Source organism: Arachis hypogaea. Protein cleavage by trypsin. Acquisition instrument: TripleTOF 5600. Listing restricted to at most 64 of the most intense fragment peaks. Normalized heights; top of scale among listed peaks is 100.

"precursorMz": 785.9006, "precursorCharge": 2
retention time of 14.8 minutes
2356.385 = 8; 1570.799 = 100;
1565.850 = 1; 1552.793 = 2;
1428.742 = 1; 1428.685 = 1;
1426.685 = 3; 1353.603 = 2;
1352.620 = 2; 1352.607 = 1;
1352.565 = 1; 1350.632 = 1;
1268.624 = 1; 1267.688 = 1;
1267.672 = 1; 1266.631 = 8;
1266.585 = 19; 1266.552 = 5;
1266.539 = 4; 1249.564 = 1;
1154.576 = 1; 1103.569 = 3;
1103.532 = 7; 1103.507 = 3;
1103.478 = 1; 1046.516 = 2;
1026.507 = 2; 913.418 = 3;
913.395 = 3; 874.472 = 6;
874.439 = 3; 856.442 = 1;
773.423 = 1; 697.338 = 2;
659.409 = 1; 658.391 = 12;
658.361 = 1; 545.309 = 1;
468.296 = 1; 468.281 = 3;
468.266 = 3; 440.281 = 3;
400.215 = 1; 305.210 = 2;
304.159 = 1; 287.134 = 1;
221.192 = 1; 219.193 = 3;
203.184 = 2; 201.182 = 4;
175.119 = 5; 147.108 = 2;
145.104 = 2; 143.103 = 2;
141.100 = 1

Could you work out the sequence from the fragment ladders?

The precursor m/z of 785.9006 at charge 2+ translates to a neutral mass of 1569.787 Da.

With water plus a proton (19.018) as the starting point, the y ladder from the C-terminus reads:
y1 175.119: +156.101 = R
y2 304.159: +129.040 = E
y4 545.309: +241.150 = a gap, perhaps L/I + Q
y5 658.391: +113.082 = L/I
y6 773.423: +115.032 = D
y7 874.472: +101.049 = T
y9 1046.516: +172.044 = a gap, perhaps D + G
y10 1103.532: +57.016 = G
Going from the last y ion to the whole peptide (MH+): 467.26 = Y with the terminal +304.21

Reading the b ions from the N-terminus, with a proton (1.007) as the start:
b1 468.281: +467.274 = Y with the terminal +304.21
b ion 697.338: +229.057 = a gap, perhaps D + N
b ion 913.418: +216.080 = a gap, perhaps D + T, or E + S
b ion 1026.507: +113.089 = L/I
b ion 1154.576: +128.069 = Q
b ion 1267.672: +113.096 = L/I
The last b ion falls 285.11 short of MH+ minus water, which corresponds to a gap (residues unknown)

These steps get as far as (itraq8)-YG[172.044 Da]TDLQLER, leaving the gaps open. Leu and Ile weigh the same, so both are written L.

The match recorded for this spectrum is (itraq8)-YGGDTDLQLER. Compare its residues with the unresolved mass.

172.044 = GD (calculated 172.048)
Whole peptide: calculated 1569.794 Da, measured 1569.787.

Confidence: very strong
Peak labels:
- y1, 175.119
- y2, 304.159
- y4, 545.309
- y5, 658.391
- y6, 773.423
- y7, 874.472
- y9, 1046.516
- y10, 1103.532
- b1, 468.281
- b4, 697.338
- b6, 913.418
- b7, 1026.507
- b8, 1154.576
- b9, 1267.672
- y2-NH3, 287.134
- y3-NH3, 400.215
- y7-H2O, 856.442
- a1, 440.281
- parent, 1570.799